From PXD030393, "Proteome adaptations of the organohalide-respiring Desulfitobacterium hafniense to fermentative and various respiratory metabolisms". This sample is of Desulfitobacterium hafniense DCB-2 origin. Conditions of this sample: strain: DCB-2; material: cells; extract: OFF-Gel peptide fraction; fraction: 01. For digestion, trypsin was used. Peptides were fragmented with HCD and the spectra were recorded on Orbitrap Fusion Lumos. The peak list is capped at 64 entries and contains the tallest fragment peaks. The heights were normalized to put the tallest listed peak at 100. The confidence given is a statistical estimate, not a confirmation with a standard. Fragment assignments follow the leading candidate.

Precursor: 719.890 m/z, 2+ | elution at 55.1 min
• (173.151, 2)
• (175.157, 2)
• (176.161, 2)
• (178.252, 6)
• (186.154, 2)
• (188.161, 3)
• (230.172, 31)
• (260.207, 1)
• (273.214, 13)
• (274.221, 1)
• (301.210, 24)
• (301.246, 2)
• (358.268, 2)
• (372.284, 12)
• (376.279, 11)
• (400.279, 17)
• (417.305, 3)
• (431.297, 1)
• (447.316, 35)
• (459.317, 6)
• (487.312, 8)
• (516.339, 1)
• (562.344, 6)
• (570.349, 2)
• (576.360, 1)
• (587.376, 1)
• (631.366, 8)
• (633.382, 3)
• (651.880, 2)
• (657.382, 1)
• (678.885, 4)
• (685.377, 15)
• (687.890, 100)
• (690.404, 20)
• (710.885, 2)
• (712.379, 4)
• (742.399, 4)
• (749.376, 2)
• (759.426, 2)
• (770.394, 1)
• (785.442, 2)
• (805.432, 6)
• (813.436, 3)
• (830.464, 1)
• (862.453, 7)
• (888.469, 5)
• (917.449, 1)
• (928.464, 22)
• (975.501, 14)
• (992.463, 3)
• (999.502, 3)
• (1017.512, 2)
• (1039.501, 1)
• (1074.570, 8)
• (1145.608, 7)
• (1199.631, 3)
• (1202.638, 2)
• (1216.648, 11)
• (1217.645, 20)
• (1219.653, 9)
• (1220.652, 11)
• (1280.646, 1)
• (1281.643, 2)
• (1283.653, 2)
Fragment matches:
y1 376.279
y2 447.316
y3 562.344
y4 633.382
y5 690.404
y6 805.432
y8 1039.501
b1 301.210
b2 400.279
b3 487.312
b5 749.376
b8 992.463
y1-H2O 358.268
y7-CH4SO 888.469
y8-CH4SO 975.501
y9-CH4SO 1074.570
b4-CH4SO 570.349
b5-CH4SO 685.377
b6-CH4SO 742.399
b7-CH4SO 813.436
b8-CH4SO 928.464
b9-CH4SO 999.502
a1 273.214
a2 372.284
a3 459.317
prec-CH4SO 2+ 687.890
prec-H2O 2+ 710.885
intact tag 230.172
ID: [+229.1629]-AVSM[+15.9949]DGADAK[+229.1629] (confident)
PTMs: a TMT 6/10/11-plex tag on the N-terminus, oxidation on M4 and a TMT 6/10/11-plex tag on K10; Chemical formula: C54[13C]8H105N13[15N]2O21S; Theoretical neutral mass: 1437.7539 Da; Matched intensity: 74%; Bond coverage: 9 of 9; Source protein: Radical SAM domain protein (Dhaf_4182, B8FTU8); Residues: 143-152; Protein's organism: Desulfitobacterium hafniense; Precursor neutral mass: 1437.765 Da; Order not shown by the fragments: none